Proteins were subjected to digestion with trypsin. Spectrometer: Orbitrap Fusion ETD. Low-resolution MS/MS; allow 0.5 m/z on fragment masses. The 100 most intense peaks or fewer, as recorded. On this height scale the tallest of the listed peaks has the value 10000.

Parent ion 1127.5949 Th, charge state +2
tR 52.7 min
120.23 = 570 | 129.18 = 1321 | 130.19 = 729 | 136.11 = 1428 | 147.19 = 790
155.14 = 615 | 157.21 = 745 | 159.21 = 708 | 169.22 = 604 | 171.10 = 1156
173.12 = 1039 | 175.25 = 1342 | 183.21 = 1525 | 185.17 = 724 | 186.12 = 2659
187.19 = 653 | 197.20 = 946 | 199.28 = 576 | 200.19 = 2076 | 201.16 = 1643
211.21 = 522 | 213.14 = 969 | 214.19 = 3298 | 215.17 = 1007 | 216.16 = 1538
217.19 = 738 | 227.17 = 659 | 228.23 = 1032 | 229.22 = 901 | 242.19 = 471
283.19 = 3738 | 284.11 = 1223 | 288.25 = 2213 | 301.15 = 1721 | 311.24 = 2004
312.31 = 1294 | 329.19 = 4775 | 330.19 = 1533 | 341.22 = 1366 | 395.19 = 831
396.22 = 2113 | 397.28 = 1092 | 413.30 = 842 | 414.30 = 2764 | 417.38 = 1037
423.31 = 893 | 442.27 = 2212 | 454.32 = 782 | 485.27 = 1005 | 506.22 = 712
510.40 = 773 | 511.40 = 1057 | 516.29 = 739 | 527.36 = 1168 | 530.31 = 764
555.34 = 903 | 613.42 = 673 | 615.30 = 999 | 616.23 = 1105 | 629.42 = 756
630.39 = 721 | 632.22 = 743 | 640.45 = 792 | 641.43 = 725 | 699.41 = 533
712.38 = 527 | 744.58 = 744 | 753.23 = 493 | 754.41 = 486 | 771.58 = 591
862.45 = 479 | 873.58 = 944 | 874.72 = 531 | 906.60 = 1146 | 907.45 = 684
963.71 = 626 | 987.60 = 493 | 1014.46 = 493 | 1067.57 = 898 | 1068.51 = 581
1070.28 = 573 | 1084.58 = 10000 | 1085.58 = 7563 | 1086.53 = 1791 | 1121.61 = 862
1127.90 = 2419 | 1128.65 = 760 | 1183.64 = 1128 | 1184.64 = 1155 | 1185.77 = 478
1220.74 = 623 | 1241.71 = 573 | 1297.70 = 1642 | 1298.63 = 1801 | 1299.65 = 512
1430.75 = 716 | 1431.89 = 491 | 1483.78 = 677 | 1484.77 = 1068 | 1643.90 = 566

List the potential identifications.
LTNILSEWNVPNNQTLELR
Reliability: firm

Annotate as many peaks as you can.
175.25 y1
288.25 y2
417.38 y3
530.31 y4
873.58 y7
987.60 y8
1084.58 y9
1183.64 y10
1297.70 y11
1483.78 y12
963.71 y16^2
215.17 b2
329.19 b3
442.27 b4
555.34 b5
771.58 b7
157.21 y1-H2O
613.42 y5-H2O
1067.57 y9-NH3
197.20 b2-H2O
311.24 b3-H2O
301.15 a3
414.30 a4
527.36 a5
159.21 Imm-W
874.72 y7 M+1
1068.51 y9-NH3 M+1
1085.58 y9 M+1

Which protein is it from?
Leucine Rich repeats (2 copies) (BB050_03391, A0AAC9GJB2, Flavobacterium anhuiense), residues 2012 to 2030 (not unique: other genes encoding it, 1).

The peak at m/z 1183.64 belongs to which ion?
The annotation at m/z 1183.64 is y10, which stands for the last 10 residues (VPNNQTLELR), charge 1+.